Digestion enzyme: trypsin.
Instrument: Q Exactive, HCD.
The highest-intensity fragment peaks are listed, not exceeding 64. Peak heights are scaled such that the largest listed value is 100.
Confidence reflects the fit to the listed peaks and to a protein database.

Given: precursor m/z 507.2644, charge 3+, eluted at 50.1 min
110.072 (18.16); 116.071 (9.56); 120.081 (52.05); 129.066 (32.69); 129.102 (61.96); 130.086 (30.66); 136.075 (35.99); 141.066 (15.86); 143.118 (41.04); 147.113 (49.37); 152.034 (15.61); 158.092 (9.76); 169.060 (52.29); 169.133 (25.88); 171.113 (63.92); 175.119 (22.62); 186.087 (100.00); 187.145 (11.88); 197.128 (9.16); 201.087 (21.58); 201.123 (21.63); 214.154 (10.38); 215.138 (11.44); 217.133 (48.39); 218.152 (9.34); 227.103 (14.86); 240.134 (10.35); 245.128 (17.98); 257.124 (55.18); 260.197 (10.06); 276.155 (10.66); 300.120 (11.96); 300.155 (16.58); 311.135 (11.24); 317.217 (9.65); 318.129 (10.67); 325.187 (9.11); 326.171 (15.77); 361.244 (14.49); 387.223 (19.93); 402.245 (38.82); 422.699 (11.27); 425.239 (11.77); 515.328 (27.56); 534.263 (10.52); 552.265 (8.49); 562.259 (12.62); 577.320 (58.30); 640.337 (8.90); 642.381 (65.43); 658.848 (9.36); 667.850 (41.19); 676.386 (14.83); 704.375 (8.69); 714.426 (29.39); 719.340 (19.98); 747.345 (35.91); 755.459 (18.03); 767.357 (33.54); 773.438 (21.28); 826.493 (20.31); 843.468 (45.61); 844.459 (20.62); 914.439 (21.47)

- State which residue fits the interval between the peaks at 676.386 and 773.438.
  For a gap of 97.052, the match is proline (P), with residue mass 97.053.

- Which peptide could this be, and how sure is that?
  GQFREEPVSETLK
Est. probability: 0.99

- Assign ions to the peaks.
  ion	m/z
b2	186.087
y1-18	129.102
y5	577.320
b2-17	169.060
Imm-F	120.081
y1	147.113
y11^2	667.850
b6	747.345
y1-17	130.086
y7	773.438
y7^2	387.223
b4^2	245.128
internal-EPV	326.171
y6	676.386
y3	361.244
internal-FREE	562.259
internal-SET-18	300.120
b7^2	422.699
internal-SET	318.129
y2	260.197
a2	158.092
y11-18^2	658.848